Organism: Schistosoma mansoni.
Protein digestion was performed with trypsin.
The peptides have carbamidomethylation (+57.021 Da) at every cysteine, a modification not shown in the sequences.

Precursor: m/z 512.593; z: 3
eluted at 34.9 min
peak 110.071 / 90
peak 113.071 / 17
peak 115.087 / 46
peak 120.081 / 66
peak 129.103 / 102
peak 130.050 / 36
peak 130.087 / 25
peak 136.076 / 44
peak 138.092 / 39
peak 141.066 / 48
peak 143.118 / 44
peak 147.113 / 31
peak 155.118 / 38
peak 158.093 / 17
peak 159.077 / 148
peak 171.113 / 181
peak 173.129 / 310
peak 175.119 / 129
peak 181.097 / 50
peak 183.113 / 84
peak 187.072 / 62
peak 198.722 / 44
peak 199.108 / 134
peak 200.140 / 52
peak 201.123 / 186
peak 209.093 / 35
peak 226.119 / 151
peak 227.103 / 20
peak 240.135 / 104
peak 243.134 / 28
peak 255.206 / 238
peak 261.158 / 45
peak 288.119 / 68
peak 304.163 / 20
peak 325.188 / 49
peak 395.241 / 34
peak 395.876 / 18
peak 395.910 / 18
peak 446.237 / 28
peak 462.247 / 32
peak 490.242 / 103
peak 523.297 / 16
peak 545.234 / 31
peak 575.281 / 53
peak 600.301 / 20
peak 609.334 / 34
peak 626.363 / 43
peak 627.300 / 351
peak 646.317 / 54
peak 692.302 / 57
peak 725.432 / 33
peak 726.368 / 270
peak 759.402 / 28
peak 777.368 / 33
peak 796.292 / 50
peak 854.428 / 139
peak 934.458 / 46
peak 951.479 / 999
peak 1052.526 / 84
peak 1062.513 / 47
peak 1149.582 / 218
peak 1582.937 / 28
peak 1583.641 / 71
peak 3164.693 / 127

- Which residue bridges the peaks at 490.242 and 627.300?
  The observed gap, 137.058, agrees with the residue mass of histidine (H), 137.059.

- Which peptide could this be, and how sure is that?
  {"VTGEPTPQVHWER": "very strong"}

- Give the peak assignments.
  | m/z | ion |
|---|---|
| 110.071 | H immonium |
| 141.066 | internal-TG-H2O |
| 158.093 | y1-NH3 |
| 159.077 | internal-TG |
| 171.113 | internal-PT-CO |
| 173.129 | a2 |
| 175.119 | y1 |
| 181.097 | internal-PT-H2O |
| 183.113 | b2-H2O |
| 187.072 | internal-GE |
| 199.108 | internal-PT |
| 201.123 | b2 |
| 209.093 | internal-EP-H2O |
| 226.119 | internal-PQ |
| 227.103 | internal-EP |
| 240.135 | b3-H2O |
| 288.119 | internal-TGE |
| 304.163 | y2 |
| 325.188 | internal-PQV |
| 462.247 | internal-PQVH |
| 490.242 | y3 |
| 627.300 | y4 |
| 726.368 | y5 |
| 777.368 | internal-PQVHWE |
| 854.428 | y6 |
| 934.458 | y7-NH3 |
| 951.479 | y7 |
| 1052.526 | y8 |
| 1149.582 | y9 |

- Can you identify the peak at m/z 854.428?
  Ion y6 is the peak at m/z 854.428: the last 6 residues (QVHWER), charge 1+.